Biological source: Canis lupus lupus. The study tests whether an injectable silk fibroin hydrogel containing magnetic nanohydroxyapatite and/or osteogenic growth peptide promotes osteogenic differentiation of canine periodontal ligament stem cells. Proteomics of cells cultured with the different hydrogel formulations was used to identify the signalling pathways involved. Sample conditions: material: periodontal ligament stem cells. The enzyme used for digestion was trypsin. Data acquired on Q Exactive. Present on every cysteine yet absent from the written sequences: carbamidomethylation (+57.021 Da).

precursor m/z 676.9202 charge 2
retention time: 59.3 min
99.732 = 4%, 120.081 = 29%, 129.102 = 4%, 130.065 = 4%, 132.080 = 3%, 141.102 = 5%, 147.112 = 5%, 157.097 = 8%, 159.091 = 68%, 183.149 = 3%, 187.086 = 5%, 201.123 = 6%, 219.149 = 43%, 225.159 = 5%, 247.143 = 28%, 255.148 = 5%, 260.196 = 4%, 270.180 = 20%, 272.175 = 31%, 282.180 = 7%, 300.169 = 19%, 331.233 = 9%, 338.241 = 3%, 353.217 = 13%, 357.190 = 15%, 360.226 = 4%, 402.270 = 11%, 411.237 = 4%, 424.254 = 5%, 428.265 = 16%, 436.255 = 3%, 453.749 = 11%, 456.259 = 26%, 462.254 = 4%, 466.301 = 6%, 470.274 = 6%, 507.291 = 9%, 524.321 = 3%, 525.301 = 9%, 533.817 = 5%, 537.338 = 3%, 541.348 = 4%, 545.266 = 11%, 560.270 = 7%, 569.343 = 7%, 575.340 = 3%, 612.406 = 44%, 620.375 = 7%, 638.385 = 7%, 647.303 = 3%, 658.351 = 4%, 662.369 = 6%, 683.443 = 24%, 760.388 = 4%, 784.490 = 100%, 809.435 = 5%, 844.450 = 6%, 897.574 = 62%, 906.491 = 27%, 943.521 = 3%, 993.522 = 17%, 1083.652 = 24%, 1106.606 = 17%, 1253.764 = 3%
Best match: VGLWITAPIAALK
Posterior probability: 0.99
Also possible: none found
Modifications: none
Molecular formula: C66H109N15O15
Mass error: +2.3 ppm
Intensity explained: 63%
Peaks accounted for: a2 = 129.102 | y1 = 147.112 | b2 = 157.097 | imm(W) = 159.091 | y2 = 260.196 | b3 = 270.180 | int(LW-CO) = 272.175 | int(API) = 282.180 | int(LW) = 300.169 | y3 = 331.233 | int(APIA) = 353.217 | int(GLW) = 357.190 | y4 = 402.270 | a4 = 428.265 | b4 = 456.259 | int(PIAAL) = 466.301 | int(GLWI) = 470.274 | y10-NH3++ = 533.817 | a5 = 541.348 | b5 = 569.343 | y6 = 612.406 | y7 = 683.443 | y8 = 784.490 | y9 = 897.574 | y10 = 1083.652 | y12 = 1253.764